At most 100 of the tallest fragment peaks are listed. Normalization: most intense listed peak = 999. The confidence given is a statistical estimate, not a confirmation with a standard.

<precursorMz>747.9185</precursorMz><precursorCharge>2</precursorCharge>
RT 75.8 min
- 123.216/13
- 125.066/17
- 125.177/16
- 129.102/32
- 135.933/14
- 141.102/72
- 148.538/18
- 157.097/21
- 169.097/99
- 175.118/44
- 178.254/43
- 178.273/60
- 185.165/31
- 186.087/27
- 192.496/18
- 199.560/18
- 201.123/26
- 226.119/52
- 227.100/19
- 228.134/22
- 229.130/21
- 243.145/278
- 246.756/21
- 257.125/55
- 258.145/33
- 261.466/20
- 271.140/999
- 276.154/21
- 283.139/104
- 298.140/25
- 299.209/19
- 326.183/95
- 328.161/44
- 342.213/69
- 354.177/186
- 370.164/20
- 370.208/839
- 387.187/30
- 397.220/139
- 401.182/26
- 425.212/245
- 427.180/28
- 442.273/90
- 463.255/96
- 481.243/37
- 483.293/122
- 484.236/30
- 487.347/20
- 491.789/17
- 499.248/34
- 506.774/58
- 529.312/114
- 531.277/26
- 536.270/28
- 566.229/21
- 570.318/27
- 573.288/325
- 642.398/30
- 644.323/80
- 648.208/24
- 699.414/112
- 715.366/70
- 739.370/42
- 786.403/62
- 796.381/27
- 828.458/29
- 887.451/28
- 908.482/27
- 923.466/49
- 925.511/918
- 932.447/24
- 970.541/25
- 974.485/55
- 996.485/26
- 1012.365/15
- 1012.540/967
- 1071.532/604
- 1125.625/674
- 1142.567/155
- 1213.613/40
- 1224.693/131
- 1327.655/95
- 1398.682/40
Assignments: 271.140 b3; 1012.540 y10; 925.511 y9; 370.208 b4; 1125.625 y11; 243.145 a3; 1224.693 y12; 483.293 b5; 529.312 y5; 699.414 y7; 169.097 PA internal; 463.255 y9++; 442.273 y4; 141.102 PA-CO internal; 342.213 a4; 506.774 y10++; 175.118 y1; 258.145 GLS internal; 484.236 PEGLS internal; 387.187 EGLS internal; 642.398 y6; 828.458 y8; 570.318 b6; 908.482 y9-NH3; 201.123 IS internal
Peptide call: [Carbamyl]-GGLVISPEGLSPAVR [0.80]; something unlisted [0.20]

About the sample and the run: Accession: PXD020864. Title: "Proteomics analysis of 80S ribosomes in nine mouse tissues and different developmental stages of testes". The analysed material came from Mus musculus. Digestion enzyme: trypsin. Instrument: Orbitrap Fusion Lumos, HCD.